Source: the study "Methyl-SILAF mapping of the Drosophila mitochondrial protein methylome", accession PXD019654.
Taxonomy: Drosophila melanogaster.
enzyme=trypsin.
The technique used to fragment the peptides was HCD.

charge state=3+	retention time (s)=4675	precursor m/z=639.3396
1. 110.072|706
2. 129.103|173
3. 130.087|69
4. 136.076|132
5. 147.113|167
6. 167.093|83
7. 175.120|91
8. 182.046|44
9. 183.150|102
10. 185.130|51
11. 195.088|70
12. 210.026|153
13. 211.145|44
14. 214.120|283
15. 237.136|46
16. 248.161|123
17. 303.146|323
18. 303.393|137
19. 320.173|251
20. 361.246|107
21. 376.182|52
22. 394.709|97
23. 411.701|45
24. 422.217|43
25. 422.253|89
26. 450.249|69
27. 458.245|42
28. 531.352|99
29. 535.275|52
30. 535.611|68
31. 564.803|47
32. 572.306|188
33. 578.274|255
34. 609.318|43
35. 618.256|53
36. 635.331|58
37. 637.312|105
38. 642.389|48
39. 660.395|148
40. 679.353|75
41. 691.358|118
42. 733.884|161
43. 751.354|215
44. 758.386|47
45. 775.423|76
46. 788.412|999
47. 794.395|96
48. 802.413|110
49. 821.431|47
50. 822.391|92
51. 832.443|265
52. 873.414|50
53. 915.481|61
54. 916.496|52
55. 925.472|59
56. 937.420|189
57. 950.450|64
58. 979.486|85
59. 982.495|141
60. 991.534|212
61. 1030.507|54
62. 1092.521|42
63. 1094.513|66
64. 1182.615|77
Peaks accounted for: 175.120 y1 +R, 578.274 y6, 691.358 y7 +I, 788.412 y8 +P, 394.709 y8^2, 925.472 y9 +H, 982.495 y10 +G, 1182.615 y12 +SI, 733.884 y16^2, 802.413 y17^2 +H, 535.275 y17^3, 214.120 b2 +VN, 450.249 b4 +VH, 635.331 b7 +GGA, 821.431 b9 +VS, 991.534 b11 +IG, 564.803 b12^2 +H, 916.496 b10-H2O, 422.253 a4, 167.093 internal HG-CO, 183.150 internal PI-CO, 195.088 internal HG, 211.145 internal PI, 237.136 internal VH, 110.072 immonium H, 535.611 y17^3 13C
Best hit: VNVHGGAVSIGHPIGMSGAR
Assignment confidence: 99%
Chemical formula: C81H134N28O24S | Theoretical neutral mass: 1914.9846 Da | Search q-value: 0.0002 | Precursor neutral mass: 1914.997 Da | Stretches of unproven order: V1-N2, G5-A7, G15-A19